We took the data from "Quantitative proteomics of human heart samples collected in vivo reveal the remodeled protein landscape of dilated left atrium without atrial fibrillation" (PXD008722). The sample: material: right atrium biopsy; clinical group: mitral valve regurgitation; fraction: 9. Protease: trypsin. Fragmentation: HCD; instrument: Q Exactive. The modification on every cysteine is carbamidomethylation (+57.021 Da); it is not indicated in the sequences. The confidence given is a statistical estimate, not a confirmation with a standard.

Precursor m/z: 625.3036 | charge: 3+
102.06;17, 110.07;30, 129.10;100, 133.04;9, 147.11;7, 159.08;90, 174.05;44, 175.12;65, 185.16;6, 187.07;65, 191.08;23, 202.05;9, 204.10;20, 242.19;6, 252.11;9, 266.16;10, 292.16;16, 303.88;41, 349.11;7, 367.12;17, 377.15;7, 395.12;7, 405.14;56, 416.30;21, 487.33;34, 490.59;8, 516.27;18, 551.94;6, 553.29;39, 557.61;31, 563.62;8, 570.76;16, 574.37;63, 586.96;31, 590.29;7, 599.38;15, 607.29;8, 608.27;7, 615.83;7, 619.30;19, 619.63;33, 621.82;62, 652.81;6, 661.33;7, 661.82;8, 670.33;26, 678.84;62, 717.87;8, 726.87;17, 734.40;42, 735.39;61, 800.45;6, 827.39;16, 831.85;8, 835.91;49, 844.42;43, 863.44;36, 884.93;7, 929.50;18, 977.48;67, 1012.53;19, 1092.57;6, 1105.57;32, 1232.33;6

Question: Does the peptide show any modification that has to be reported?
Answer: Affirmative: dioxidation on W3.

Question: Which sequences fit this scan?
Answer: DAW(diox)LNHKNECSAIKR [probable]

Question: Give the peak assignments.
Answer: 159.08 -> a2 | 977.48 -> y8 | 187.07 -> b2 | 175.12 -> y1 | 574.37 -> y5 | 621.82 -> y10++ | 678.84 -> y11++ | 735.39 -> y12++ | 405.14 -> b3 | 835.91 -> y13-NH3++ | 844.42 -> y13++ | 734.40 -> y6 | 553.29 -> y9++ | 863.44 -> y7 | 487.33 -> y4 | 619.63 -> p-NH3+++ | 1105.57 -> y9 | 586.96 -> y14+++ | 110.07 -> imm(H) | 670.33 -> y11-NH3++ | 416.30 -> y3 | 619.30 -> p-H2O+++ | 102.06 -> imm(E) | 726.87 -> y12-NH3++ | 570.76 -> b9++ | 266.16 -> internal HK | 133.04 -> imm(C(cam)) | 252.11 -> internal NH | 490.59 -> y12+++ | 377.15 -> a3 | 242.19 -> internal IK